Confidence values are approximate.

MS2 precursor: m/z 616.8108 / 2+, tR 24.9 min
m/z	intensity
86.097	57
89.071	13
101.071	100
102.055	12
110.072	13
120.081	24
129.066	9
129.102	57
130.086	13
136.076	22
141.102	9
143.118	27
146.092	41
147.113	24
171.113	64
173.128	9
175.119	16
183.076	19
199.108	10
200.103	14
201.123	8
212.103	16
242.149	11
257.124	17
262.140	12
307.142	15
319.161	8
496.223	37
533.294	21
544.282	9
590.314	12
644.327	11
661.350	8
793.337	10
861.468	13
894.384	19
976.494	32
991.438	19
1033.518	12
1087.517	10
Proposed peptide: (+57.02)-AQDSLQGTLDK
Est. probability: 0.75
Alternatives: AQD(+57.02)SLQGTLDK (prob. 0.10)
Positional isomers that this scan does not fully resolve.
From protein: Uncharacterized protein (PTTT1_LOCUS1265, A0A8J9X013) | Protein positions: 143-153 | Precursor neutral mass: 1231.607 Da
Assigned peaks for the first candidate: L/I immonium = 86.097 | a1 = 101.071 | b1 = 129.066 | y1-H2O = 129.102 | y1-NH3 = 130.086 | y1 = 147.113 | b2 = 257.124 | y2 = 262.140 | y5 = 533.294 | y6-NH3 = 644.327 | y6 = 661.350 | y8 = 861.468 | y9 = 976.494 | y10-NH3 = 1087.517

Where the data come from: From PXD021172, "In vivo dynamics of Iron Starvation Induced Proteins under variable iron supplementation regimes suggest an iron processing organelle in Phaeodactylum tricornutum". Origin (species): Phaeodactylum tricornutum. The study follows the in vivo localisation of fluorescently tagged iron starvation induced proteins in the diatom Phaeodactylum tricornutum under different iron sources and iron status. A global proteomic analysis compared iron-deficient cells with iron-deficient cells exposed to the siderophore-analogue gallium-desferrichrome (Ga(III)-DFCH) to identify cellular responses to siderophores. The sample: material: cells. Digestion was done with trypsin. Recorded on Q Exactive Plus.